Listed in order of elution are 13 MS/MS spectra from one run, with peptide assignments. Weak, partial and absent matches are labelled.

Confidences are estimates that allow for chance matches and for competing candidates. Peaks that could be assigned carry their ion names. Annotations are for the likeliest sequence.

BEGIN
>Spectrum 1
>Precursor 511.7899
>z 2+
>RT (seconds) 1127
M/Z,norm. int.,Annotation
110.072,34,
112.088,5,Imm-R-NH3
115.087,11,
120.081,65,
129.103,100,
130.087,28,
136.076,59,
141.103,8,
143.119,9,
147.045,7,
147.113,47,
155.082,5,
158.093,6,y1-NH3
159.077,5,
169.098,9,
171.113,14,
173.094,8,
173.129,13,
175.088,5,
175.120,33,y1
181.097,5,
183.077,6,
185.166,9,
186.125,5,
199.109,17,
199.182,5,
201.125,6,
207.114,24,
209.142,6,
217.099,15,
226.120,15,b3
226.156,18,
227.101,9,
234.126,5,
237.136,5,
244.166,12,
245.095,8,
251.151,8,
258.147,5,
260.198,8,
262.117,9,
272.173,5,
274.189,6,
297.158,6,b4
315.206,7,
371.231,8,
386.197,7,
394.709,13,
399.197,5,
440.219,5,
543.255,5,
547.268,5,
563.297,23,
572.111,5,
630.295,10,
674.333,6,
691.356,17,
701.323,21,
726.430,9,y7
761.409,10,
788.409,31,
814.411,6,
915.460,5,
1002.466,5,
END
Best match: GAPAGAVVPQR (prob. 0.90)

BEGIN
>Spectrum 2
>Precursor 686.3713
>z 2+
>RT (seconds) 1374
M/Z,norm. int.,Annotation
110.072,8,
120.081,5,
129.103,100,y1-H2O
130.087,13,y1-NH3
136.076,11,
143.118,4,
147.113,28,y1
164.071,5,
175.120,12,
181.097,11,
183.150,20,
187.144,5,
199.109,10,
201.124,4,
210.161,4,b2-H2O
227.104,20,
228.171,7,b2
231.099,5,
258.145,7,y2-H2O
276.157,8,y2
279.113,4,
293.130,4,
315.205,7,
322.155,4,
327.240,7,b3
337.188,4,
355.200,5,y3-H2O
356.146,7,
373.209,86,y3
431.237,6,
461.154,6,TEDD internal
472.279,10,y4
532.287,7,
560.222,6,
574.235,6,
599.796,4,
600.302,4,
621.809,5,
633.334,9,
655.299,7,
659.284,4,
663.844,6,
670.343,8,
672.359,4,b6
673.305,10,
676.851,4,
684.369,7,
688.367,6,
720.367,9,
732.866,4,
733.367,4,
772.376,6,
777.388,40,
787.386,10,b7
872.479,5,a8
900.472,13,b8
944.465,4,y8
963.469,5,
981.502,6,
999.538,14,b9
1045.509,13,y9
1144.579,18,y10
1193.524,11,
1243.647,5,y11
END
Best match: KVVTEDDIVPEK (prob. 0.99)

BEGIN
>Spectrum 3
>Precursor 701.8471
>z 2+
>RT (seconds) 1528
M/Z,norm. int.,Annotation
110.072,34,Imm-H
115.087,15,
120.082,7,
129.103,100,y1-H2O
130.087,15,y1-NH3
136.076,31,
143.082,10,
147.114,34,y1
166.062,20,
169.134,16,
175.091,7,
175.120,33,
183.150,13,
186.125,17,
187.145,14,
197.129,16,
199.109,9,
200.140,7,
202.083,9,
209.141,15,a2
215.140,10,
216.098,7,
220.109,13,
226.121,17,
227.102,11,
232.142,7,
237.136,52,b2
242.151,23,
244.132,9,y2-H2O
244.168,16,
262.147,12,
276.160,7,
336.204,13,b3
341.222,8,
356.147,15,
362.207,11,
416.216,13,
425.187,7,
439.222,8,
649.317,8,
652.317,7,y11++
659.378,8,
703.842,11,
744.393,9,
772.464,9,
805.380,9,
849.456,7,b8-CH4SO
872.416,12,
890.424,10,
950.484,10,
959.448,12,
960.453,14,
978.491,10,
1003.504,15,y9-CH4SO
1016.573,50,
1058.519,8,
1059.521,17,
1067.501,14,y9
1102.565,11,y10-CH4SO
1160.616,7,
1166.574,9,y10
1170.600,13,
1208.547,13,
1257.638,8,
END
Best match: VHVTM(ox)ESLLDDK (prob. 0.90)

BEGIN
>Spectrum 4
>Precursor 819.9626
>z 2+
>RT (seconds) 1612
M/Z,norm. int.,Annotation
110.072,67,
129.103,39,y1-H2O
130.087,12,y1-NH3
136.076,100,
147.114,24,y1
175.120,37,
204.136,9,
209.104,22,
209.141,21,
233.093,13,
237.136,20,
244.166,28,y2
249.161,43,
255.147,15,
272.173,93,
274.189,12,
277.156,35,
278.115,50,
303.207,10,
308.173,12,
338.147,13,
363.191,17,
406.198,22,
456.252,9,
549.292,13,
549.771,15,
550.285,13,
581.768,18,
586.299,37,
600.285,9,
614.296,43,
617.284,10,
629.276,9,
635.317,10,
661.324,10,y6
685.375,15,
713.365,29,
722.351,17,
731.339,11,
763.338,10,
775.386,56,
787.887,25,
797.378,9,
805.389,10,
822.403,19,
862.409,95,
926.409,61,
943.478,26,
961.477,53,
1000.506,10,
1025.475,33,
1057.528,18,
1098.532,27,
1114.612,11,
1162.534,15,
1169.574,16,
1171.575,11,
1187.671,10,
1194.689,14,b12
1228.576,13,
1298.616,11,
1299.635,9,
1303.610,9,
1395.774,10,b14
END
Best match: LLRPGGTVAITDNSPK (prob. 0.60); else ILRPGGTVAITDNSPK (prob. 0.25)
The I/L forms fit the peaks equally well.

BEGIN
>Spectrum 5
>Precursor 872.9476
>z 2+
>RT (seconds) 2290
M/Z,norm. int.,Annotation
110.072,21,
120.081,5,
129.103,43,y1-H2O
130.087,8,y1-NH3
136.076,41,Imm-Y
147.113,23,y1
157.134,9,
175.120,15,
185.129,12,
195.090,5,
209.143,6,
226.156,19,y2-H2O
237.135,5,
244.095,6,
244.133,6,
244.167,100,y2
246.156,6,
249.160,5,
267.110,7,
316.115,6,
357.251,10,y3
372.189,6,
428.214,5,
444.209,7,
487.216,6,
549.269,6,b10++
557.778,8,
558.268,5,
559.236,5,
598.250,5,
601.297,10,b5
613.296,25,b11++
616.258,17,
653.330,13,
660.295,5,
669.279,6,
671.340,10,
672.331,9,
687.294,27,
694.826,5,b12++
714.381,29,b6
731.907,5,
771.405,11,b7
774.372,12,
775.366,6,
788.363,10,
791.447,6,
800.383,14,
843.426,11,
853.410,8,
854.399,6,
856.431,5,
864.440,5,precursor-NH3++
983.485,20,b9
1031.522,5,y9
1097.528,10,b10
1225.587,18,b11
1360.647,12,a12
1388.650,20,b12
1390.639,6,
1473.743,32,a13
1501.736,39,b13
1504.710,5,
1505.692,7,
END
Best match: SDRELLGPDNQYLPK (prob. 0.99)

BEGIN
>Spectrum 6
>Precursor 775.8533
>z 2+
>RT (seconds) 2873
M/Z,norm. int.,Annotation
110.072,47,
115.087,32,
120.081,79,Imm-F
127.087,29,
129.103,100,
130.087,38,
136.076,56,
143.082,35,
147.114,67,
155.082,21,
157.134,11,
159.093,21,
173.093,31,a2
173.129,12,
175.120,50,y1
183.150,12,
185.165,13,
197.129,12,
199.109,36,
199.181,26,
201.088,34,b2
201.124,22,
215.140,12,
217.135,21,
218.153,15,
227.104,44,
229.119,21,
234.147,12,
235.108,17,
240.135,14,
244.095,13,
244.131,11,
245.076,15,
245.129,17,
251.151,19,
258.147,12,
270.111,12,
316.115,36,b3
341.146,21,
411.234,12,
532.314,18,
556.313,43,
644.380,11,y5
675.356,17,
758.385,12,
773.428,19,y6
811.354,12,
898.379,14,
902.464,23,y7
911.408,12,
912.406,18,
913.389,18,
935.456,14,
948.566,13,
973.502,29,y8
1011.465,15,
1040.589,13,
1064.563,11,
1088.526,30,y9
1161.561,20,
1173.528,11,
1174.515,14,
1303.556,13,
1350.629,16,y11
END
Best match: AEDFDAEENELLR (prob. 0.99)

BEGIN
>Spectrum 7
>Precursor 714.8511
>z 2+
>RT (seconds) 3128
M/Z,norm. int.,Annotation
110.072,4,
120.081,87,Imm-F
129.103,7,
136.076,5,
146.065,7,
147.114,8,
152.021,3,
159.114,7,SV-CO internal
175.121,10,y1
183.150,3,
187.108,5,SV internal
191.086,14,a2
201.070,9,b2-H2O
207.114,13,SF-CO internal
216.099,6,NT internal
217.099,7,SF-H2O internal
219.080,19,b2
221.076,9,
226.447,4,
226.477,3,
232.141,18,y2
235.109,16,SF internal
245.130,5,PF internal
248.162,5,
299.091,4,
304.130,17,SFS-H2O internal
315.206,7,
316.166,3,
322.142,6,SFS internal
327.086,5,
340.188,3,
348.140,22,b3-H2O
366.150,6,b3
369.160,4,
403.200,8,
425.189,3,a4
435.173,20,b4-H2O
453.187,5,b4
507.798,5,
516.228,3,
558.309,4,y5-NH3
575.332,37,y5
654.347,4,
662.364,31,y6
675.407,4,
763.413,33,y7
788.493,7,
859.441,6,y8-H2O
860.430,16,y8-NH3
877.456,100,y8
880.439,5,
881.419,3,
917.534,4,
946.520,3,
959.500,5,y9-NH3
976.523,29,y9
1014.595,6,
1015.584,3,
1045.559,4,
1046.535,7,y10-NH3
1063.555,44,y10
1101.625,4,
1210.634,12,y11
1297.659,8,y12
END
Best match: MSFSVNTSPFVGR (prob. 0.99)

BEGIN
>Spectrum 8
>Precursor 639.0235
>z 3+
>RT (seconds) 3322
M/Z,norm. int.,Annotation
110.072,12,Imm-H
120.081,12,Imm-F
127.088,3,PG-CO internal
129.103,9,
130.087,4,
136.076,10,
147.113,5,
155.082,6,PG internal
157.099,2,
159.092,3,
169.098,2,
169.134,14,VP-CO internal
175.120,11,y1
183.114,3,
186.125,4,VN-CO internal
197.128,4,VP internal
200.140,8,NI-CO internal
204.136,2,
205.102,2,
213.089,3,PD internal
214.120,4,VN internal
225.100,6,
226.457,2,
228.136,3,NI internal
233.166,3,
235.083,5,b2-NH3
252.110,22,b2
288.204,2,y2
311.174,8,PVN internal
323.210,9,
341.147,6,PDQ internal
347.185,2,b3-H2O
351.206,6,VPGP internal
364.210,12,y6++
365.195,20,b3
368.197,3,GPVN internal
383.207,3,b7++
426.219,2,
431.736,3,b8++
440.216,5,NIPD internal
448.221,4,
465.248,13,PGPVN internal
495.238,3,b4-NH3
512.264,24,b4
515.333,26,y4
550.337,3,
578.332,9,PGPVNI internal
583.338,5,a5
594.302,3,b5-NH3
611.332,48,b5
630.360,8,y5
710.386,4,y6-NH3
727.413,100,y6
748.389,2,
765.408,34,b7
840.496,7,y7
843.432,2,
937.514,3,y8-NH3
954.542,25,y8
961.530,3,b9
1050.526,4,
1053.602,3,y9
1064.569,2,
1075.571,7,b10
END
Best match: NHLFVPGPVNIPDQVIR (prob. 0.99)

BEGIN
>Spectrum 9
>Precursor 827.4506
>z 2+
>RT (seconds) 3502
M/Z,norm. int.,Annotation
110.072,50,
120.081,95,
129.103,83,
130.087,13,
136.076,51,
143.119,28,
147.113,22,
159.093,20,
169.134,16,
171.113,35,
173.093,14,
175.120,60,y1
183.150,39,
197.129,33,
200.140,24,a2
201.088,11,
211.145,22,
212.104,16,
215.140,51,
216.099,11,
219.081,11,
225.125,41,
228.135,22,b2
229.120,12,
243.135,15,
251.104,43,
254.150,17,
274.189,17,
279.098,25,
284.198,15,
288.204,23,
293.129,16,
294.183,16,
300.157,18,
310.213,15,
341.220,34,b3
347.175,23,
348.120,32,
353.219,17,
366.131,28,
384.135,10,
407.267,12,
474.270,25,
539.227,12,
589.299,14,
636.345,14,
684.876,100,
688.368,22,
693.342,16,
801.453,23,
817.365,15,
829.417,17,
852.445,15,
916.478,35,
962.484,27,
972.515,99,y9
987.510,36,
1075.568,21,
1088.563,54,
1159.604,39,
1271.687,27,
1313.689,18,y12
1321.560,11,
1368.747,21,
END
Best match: NLLNNIPENIGSLSR (prob. 0.90)
Apparently also in the isolation window: GLLPPVISTQELQEK, 2+, precursor 826.47. Ions: y1 147.113, b2 171.113, b3 284.198, y8 962.484, y9 1075.568, y11 1271.687, y12 1368.747

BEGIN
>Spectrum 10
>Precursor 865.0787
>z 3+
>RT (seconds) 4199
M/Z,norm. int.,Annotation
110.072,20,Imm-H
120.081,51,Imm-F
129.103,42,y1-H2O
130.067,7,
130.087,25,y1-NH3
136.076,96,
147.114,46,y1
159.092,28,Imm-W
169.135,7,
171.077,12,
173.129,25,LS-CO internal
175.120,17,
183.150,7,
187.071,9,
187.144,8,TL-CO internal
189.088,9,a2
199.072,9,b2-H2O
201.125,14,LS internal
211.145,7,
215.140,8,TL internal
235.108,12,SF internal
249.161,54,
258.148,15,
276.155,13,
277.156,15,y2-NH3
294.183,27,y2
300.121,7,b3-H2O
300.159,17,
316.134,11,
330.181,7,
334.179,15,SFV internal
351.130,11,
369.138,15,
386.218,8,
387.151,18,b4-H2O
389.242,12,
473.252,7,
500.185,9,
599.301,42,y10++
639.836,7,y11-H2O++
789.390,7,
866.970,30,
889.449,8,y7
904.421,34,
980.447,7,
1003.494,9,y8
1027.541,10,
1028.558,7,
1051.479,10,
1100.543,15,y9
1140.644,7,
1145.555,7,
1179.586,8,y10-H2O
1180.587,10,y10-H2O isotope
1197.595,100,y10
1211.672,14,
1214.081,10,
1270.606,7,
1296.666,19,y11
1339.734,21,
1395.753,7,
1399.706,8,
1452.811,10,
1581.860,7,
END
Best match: ESTSMWELSFVVPPNHETLDFK (prob. 0.90)

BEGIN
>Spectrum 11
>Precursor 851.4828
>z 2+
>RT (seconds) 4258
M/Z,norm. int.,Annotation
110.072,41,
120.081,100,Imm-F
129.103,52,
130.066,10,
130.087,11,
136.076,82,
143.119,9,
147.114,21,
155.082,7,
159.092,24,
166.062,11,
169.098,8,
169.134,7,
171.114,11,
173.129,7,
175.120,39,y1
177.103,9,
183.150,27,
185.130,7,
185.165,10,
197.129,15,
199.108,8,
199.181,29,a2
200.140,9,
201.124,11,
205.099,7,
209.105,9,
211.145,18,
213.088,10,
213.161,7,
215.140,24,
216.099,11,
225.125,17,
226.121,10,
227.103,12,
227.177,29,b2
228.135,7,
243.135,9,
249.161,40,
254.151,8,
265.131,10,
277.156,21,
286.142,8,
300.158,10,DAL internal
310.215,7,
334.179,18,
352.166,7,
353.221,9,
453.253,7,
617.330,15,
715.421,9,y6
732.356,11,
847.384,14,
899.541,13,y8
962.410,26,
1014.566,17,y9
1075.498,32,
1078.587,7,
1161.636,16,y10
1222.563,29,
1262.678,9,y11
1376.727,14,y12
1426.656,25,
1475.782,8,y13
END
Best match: ILVNTFDALELNALR (prob. 0.99)

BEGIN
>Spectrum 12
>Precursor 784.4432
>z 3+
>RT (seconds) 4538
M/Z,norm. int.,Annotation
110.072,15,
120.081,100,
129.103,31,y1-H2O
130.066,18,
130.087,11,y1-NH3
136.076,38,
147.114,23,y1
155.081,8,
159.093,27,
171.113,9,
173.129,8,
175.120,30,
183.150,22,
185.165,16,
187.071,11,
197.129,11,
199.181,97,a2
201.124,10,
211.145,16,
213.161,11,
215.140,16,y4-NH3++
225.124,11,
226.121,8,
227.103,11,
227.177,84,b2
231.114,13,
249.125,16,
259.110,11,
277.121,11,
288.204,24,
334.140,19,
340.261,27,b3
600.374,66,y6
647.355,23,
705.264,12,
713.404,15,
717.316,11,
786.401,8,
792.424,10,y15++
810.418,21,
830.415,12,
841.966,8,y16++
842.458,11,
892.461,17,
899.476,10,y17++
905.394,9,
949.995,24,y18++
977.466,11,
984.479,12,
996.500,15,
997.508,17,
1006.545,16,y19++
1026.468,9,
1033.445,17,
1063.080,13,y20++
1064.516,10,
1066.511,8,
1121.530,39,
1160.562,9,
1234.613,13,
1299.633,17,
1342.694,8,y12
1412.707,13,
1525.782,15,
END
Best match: LILLTDVAGILEDRNDPGSLVK (prob. 0.45); else LLLLTDVAGILEDRNDPGSLVK (prob. 0.45)
The I/L forms fit the peaks equally well.
Apparently also in the isolation window: DAFLGSFLYEYSR, 2+, precursor 784.38. Ions: y1 175.120, b2 187.071, b3 334.140, y8 1064.516, y9 1121.530, y10 1234.613

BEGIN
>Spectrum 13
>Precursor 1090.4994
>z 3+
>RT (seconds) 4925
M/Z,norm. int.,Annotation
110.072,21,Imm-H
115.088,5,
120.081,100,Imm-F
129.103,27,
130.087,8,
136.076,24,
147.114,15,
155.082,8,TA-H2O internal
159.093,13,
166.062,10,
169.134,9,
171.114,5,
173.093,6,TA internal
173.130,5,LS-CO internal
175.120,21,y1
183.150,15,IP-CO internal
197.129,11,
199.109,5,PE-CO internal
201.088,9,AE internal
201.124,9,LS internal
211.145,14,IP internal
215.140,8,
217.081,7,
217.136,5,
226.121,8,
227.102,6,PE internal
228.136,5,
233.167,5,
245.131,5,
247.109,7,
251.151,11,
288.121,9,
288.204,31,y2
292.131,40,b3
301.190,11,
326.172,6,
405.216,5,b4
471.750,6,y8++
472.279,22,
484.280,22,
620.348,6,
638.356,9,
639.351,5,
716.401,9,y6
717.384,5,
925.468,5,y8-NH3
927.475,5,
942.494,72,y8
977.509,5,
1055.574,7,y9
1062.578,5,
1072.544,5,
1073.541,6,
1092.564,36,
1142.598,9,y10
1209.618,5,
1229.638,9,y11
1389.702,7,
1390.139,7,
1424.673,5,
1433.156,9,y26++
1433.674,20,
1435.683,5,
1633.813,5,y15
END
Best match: SGFLSGDDEFDLDHTAEGFSSIPEAIEDIR (prob. 0.90)

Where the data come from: Protein cleavage by trypsin. Fragment ions were generated by HCD.